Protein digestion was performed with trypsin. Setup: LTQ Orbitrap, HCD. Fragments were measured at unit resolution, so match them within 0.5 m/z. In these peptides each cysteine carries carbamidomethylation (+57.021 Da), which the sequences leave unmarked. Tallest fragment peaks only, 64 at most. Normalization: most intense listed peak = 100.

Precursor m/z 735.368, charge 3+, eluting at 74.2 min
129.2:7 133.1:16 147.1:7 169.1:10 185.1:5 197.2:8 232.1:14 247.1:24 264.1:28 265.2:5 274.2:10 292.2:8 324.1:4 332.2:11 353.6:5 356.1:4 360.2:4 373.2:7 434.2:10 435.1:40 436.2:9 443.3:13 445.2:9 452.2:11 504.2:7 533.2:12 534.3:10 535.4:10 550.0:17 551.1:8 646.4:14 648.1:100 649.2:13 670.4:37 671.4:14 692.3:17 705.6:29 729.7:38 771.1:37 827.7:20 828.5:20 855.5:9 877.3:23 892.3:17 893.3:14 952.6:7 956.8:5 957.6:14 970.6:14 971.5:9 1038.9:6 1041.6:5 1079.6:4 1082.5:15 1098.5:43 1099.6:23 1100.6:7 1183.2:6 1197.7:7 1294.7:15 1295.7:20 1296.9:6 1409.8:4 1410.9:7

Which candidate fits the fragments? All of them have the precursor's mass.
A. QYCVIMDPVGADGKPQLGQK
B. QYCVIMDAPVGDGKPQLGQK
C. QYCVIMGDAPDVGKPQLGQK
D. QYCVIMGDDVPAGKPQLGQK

Selected: A, QYCVIMDPVGADGKPQLGQK.

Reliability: 99%
Matched peaks: 648.1 [y13^2], 1098.5 [y11], 435.1 [b3-17], 729.7 [precursor-18^3], 670.4 [y6], 771.1 [y15^2], 705.6 [y14^2], 264.1 [a2], 877.3 [y17^2], 1099.6 [y11 iso1], 827.7 [y16^2], 892.3 [b7-18], 550.0 [y11^2], 1294.7 [y13], 671.4 [y6 iso1], 970.6 [y9], 646.4 [b5-18], 533.2 [b4-18], 332.2 [y3], 452.2 [b3], 274.2 [b2-18], 434.2 [b3-18], 436.2 [b3-17 iso1], 855.5 [y8], 971.5 [y9 iso1], 445.2 [y4], 292.2 [b2], 1197.7 [y12], 129.2 [y1-18], 147.1 [y1], 504.2 [b8^2], 952.6 [y9-18], 1038.9 [y19^2], 1041.6 [y10], 1409.8 [y14]